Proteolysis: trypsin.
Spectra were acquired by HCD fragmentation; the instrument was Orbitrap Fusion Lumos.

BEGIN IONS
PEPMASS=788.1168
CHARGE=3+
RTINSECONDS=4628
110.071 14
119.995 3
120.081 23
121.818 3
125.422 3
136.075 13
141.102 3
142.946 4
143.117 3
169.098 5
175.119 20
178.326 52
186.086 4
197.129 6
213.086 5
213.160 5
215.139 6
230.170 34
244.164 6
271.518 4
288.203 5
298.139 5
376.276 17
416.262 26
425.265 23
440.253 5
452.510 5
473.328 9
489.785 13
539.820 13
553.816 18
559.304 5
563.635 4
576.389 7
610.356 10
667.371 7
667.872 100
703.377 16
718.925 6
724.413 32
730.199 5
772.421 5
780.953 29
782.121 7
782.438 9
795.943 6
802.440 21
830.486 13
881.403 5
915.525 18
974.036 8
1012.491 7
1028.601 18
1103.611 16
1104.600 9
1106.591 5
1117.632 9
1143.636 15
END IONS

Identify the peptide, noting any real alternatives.
(+229.16)-FK(+229.16)DEQIDILVATDVAAR
Confidence: 99%

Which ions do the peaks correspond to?
  175.12 y1
  416.26 y4
  703.38 y7
  802.44 y8
  915.53 y9
  1028.60 y10
  1143.64 y11
  425.27 b3(2+)
  489.79 b4(2+)
  553.82 b5(2+)
  610.36 b6(2+)
  667.87 b7(2+)
  724.41 b8(2+)
  780.95 b9(2+)
  830.49 b10(2+)
  974.04 b13(2+)
  782.12 p-H2O(3+)
  782.44 p-NH3(3+)
  213.16 internal-LV
  120.08 immonium F
  230.17 whole tag

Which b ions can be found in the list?
b3, b4, b5, b6, b7, b8, b9, b10 and b13.

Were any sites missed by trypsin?
1 (after K2).

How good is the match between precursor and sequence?
Against the calculated m/z of 788.1176, the error is -1.0 ppm.